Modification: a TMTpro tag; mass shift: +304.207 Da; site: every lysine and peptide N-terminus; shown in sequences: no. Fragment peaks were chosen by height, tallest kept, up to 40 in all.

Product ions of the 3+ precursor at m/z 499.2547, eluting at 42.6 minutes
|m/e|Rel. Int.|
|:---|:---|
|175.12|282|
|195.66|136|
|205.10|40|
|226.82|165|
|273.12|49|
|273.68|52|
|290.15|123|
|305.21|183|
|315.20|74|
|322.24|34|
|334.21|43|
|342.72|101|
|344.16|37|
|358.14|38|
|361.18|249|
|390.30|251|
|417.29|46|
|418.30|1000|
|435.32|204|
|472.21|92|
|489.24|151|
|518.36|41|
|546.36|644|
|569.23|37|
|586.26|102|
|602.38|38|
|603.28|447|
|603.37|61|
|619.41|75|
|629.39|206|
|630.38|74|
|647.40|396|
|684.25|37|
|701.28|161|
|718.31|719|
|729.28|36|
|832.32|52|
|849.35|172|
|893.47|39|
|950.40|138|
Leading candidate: IQTMDNQADR (firm)
Modified residues: only the fixed ones
Formula: C54[13C]7H103N17[15N]2O22S
Cleavages seen: 9 of 9
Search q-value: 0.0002
Measured neutral mass: 1494.742 Da
Order not fixed by the main ion series: none
Peak labels: 175.12 -> y1+, 290.15 -> y2+, 361.18 -> y3+, 489.24 -> y4+, 603.28 -> y5+, 718.31 -> y6+, 849.35 -> y7+, 950.40 -> y8+, 418.30 -> b1+, 546.36 -> b2+, 647.40 -> b3+, 893.47 -> b5+, 273.12 -> y2-NH3+, 344.16 -> y3-NH3+, 472.21 -> y4-NH3+, 586.26 -> y5-NH3+, 701.28 -> y6-NH3+, 832.32 -> y7-NH3+, 629.39 -> b3-H2O+, 630.38 -> b3-NH3+, 390.30 -> a1+, 518.36 -> a2+, 619.41 -> a3+, 358.14 -> internal-DNQ, 305.21 -> intact tag

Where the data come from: Peptides were generated by digestion with trypsin. Data acquired on Orbitrap Fusion Lumos.